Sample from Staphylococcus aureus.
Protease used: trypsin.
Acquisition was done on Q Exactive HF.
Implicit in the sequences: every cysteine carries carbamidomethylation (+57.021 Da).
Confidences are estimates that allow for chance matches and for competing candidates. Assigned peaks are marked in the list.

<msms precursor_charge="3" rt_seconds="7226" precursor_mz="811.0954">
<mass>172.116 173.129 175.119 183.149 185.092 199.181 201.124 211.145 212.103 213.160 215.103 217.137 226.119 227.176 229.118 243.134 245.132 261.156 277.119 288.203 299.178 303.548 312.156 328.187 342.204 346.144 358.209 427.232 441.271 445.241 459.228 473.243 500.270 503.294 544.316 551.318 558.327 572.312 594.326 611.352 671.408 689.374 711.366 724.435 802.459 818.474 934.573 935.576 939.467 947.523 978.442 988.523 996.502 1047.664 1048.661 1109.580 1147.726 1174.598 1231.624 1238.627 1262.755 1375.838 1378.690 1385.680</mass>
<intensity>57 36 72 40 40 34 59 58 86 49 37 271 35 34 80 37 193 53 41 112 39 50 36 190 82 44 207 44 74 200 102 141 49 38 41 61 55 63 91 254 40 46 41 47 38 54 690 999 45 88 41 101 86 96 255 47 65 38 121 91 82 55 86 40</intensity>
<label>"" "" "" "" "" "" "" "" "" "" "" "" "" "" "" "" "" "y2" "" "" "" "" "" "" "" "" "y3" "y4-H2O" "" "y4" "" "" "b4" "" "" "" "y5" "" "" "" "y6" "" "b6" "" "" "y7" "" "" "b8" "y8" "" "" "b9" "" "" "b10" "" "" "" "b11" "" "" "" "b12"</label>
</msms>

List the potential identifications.
KLEEPNIDGIEFVEFLISPNK 0.99
Apparently also in the isolation window: FPFGWGELWGIASR [z=2] - 175.119 y1 | 503.294 y5 | 689.374 y6 | 802.459 y7 | 988.523 y9 | 1174.598 y10 | 1231.624 y11 | 1378.690 y12